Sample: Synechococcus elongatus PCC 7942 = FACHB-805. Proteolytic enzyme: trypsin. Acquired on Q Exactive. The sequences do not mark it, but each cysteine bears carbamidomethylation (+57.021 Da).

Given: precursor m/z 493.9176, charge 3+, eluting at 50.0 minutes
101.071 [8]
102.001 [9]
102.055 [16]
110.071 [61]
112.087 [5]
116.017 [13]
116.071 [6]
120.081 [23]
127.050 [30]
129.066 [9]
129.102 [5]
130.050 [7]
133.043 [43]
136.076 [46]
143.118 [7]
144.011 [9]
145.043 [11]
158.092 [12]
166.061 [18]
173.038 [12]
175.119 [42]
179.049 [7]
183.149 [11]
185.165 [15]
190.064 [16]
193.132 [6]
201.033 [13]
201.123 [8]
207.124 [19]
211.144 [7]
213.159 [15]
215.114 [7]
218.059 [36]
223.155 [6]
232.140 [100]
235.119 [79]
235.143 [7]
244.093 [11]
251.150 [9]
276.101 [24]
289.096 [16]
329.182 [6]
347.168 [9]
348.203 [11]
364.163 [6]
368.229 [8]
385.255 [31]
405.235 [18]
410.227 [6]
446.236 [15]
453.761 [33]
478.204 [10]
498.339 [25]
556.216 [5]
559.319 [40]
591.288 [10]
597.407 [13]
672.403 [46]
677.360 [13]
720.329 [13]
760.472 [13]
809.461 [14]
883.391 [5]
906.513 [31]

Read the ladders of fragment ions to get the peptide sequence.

A neutral mass of 1478.731 Da follows from the precursor at m/z 493.9176 with charge 3+.

The y series is read from the C-terminus and starts from water plus a proton (19.018):
y1 175.119: +156.101 = R
y2 232.140: +57.021 = G
y3 347.168: +115.028 = D
y4 446.236: +99.068 = V
y5 559.319: +113.083 = L/I
y6 672.403: +113.084 = L/I
y7 809.461: +137.058 = H
y8 906.513: +97.052 = P
What is left from the last y ion to MH+: 573.23 = residues not identified by this step

Stepping through the b ions from the N-terminus, beginning from a proton (1.007):
b2 218.059: +217.052 = possibly C(+57.02) + G
b3 289.096: +71.037 = A

The complement of y 906.513 lies 285.14 from b 289.096: possibly E + R, or V + W

Combined: <217.052>A<285.14>PHLLVDGR. These steps give only the mass of each gap. I and L are not distinguished.

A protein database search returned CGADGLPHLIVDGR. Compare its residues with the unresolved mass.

C(cam)G accounts for the 217.052 gap (calc. 217.052).
DGL accounts for the 285.14 gap (calc. 285.132).
Total: 1478.730 Da calculated, 1478.731 Da from the precursor.

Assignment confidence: very high
Matched peaks: 101.071 is int GA-CO, 110.071 is Imm-H, 112.087 is Imm-R-NH3, 129.066 is int GA, 133.043 is a1, 158.092 is y1-NH3, 175.119 is y1, 183.149 is int LP-CO, 185.165 is int IV-CO, 190.064 is a2, 207.124 is int PH-CO, 211.144 is int LP, 213.159 is int IV, 215.114 is y2-NH3, 218.059 is b2, 223.155 is int HL-CO, 232.140 is y2, 235.119 is int PH, 244.093 is int GAD, 251.150 is int HL, 289.096 is b3, 347.168 is y3, 348.203 is int LPH, 405.235 is y7^2, 446.236 is y4, 453.761 is y8^2, 556.216 is b6-H2O, 559.319 is y5, 672.403 is y6, 809.461 is y7, 906.513 is y8